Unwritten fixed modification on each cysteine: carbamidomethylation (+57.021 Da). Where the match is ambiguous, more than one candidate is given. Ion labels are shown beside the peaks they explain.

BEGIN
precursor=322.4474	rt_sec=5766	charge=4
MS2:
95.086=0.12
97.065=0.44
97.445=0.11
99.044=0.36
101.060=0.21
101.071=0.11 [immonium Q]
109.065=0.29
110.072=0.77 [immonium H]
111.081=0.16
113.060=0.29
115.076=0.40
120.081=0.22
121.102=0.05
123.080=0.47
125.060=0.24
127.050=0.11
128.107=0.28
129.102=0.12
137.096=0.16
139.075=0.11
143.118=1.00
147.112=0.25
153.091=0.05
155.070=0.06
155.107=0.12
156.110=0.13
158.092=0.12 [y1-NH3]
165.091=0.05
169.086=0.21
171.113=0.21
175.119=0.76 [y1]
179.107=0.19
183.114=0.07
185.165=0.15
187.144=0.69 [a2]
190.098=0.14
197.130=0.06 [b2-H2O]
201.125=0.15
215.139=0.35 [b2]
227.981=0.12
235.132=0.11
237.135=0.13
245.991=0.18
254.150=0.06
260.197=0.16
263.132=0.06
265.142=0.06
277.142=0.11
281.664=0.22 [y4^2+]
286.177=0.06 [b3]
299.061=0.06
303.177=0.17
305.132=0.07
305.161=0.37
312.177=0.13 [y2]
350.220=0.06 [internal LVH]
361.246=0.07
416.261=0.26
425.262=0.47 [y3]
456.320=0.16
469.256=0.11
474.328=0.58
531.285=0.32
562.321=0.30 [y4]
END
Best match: TIAQVLVHLHR 0.99
Chemical formula: C58H99N19O14; Mass error: -1.1 ppm; Explained intensity: 29%; Source protein: Gamma-soluble NSF attachment protein (Napg, Q9CWZ7); Residues: 197-207; Stretches of unproven order: T1-I2, Q4-V7

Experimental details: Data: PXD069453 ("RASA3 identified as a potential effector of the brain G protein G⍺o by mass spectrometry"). The sample was sourced from Mus musculus. Sample details: material: whole brain lysate immunoprecipitate; treatment: anti-Gαo IP, GDP; dose: 100 µM nucleotide; extract: gel plug in-gel tryptic digest. Protease used: trypsin. Peptides were fragmented with HCD and the spectra were recorded on Q Exactive Plus.